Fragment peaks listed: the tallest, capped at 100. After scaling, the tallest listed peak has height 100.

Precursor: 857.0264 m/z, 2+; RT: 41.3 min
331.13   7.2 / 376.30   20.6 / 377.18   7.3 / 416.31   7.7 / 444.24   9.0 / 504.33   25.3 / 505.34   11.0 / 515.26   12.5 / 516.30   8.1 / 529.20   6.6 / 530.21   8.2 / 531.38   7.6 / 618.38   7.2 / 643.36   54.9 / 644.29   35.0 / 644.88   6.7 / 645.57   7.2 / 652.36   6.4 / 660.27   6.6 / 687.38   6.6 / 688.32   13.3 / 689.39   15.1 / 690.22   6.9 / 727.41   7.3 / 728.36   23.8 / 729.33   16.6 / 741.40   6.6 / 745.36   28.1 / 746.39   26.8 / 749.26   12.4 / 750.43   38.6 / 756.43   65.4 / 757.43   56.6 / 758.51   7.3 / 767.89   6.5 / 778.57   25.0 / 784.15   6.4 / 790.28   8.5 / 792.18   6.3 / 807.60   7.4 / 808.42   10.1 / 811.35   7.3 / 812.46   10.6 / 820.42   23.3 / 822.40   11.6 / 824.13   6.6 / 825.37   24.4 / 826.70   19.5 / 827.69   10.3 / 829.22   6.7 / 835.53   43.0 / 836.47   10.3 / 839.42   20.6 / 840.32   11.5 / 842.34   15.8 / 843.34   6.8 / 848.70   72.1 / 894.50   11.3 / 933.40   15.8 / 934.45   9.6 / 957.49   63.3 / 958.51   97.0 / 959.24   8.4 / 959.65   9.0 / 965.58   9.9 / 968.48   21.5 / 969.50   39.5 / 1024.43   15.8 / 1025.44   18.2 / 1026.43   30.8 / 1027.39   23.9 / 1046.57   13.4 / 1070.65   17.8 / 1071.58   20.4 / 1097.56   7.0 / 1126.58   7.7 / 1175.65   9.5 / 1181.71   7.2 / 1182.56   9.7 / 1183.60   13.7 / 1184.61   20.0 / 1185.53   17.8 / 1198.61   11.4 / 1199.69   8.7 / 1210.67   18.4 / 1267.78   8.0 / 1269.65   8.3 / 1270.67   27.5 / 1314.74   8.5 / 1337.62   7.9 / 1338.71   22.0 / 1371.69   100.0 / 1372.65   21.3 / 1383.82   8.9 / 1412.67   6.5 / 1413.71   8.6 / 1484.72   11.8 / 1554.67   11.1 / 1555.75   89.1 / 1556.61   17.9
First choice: (+229.16)-TIAQLPDQIGAK(+229.16)
Posterior probability: 99%
Calculated mass: 1712.0238 Da
Bonds covered: 8 of 11
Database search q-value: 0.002
Organism: Escherichia coli
Neutral mass: 1712.038 Da
Peptide ends: one end was not made by the enzyme
Order not shown by the fragments: P6-D7, Q8-I9, G10-A11
What each peak is:
mz,ion
331.13,b1+
376.30,y1+
377.18,y1+ 13C
416.31,a2+
444.24,b2+
504.33,y3+
505.34,y3+ 13C
515.26,b3+
643.36,b4+
727.41,y5-H2O+
728.36,y5-NH3+ or a5+
745.36,y5+
756.43,b5+
835.53,b6-H2O+
957.49,y7+
968.48,b7+
1070.65,y8+
1198.61,y9+
1199.69,y9+ 13C
1269.65,y10+
1337.62,b11+

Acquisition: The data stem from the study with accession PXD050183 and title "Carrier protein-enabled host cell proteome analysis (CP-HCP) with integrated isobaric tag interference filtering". The sample comes from Escherichia coli. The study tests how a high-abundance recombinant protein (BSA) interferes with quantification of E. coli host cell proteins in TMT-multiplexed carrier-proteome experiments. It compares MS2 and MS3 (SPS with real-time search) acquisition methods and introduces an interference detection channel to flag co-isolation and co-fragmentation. Sample conditions: strain: DH5-alpha; material: cell lysate digest; medium: LB broth. Cleavage enzyme: trypsin. MS2 spectra: CID, acquired on Orbitrap Fusion. Fragment tolerance: 0.5 m/z.